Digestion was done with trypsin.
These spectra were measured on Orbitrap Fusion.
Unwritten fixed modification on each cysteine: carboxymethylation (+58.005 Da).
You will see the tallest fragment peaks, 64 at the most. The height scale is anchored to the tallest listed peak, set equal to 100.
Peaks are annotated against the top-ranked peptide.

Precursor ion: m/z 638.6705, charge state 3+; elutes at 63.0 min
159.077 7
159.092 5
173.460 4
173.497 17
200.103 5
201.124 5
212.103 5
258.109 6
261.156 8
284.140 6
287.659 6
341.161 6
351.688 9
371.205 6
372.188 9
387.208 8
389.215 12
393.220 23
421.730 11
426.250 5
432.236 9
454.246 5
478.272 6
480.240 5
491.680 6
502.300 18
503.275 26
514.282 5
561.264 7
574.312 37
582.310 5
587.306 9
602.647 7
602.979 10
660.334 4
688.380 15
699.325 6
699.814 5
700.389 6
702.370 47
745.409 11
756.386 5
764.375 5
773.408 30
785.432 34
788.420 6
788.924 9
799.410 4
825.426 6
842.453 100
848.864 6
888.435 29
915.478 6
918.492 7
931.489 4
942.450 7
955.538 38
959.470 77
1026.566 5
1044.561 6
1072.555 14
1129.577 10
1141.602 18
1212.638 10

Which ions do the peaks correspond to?
261.16 [y2], 389.22 [y3], 502.30 [y4], 688.38 [y5], 785.43 [y6], 393.22 [y6++], 842.45 [y7], 421.73 [y7++], 955.54 [y8], 478.27 [y8++], 1026.57 [y9], 1141.60 [y10], 1212.64 [y11], 432.24 [b3], 503.28 [b4], 574.31 [b5], 287.66 [b5++], 702.37 [b6], 351.69 [b6++], 773.41 [b7], 387.21 [b7++], 888.44 [b8], 959.47 [b9], 480.24 [b9++], 1072.56 [b10], 1129.58 [b11], 371.21 [y3-H2O], 372.19 [y3-NH3], 825.43 [y7-NH3], 756.39 [b7-NH3], 942.45 [b9-NH3], 745.41 [a7], 1044.56 [a10], 200.10 [int AQ], 258.11 [int AN[Deamidated]A], 284.14 [int PW], 341.16 [int GPW], 454.25 [int IGPW], 159.09 [W immonium]

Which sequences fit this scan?
1) RQFAAQAN[Deamidated]AIGPWIQNK 99%